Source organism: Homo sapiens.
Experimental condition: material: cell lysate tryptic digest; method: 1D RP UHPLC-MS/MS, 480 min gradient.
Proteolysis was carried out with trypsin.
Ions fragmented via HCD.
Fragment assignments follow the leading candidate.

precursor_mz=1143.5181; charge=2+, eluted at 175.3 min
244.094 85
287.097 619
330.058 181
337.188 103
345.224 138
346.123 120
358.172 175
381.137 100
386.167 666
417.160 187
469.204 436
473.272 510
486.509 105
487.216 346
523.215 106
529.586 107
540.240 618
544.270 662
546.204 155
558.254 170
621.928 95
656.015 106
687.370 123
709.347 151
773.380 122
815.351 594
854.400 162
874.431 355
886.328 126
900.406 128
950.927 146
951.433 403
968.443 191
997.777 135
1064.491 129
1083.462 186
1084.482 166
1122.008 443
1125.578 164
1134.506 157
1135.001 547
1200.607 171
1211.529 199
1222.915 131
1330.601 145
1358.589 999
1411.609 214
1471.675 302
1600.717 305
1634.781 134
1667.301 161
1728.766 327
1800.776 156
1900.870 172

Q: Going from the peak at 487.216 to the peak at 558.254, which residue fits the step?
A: Observed difference: 71.038. Matching residue: alanine (A). Residue mass: 71.037.

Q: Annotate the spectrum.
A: {"473.272": "y5", "854.400": "y8", "968.443": "y9", "1083.462": "y10", "1211.529": "y11", "1358.589": "y12", "1471.675": "y13", "1600.717": "y14", "1728.766": "y15", "900.406": "y16++", "1900.870": "y17", "950.927": "y17++", "1064.491": "y19++", "287.097": "b2", "386.167": "b3", "487.216": "b4", "558.254": "b5", "815.351": "b7", "951.433": "y9-NH3", "469.204": "b4-H2O", "540.240": "b5-H2O", "358.172": "a3", "1134.506": "p-H2O++", "1135.001": "p-NH3++", "244.094": "internal QD"}

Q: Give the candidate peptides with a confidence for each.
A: [Carbamyl]-DQVTAQEIFQDNHEDGPTAK, firm

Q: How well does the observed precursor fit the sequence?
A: The theoretical m/z is 1143.5171, which gives an error of +0.9 ppm.